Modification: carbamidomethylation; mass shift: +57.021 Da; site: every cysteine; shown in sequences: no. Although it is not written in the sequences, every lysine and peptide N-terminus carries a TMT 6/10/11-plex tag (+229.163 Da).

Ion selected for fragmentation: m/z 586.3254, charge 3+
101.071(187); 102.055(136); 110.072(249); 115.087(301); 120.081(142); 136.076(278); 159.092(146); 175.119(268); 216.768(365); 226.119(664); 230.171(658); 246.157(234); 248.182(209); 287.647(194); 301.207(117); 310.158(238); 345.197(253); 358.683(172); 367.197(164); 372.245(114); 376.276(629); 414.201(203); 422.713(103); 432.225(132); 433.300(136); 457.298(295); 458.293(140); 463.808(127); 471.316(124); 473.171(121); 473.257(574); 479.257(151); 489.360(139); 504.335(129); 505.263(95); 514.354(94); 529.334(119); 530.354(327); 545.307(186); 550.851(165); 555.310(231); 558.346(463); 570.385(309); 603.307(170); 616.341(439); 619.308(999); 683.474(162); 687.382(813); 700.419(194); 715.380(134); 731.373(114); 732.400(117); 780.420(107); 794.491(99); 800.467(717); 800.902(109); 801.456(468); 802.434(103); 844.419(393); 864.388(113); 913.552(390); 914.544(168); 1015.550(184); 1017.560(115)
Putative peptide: M[Oxidation]QNPQILAALQER (firm, 99%)
Mass error: +2.2 ppm
Intensity explained: 36%
Bonds covered: 9 of 12
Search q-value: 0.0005
Precursor neutral mass: 1755.954 Da
Termini: one end was not made by the enzyme
Order taken from the database: M1-Q2, P4-Q5, Q11-E12
Ion assignments: 101.071 immonium Q, 102.055 immonium E, 175.119 y1, 230.171 tag ion, 432.225 y3, 505.263 b2, 545.307 y4, 555.310 b3-CH4SO, 616.341 y5, 619.308 b3, 687.382 y6, 780.420 b5-CH4SO, 800.467 y7, 844.419 b5, 913.552 y8

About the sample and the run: Species sampled: Rattus norvegicus. Conditions of this sample: material: adenohypophysis; multiplexed conditions: negative control and GnRH (gonadorelin) treated. The digest was prepared with trypsin. Instrument: Q Exactive HF (fragmentation by HCD).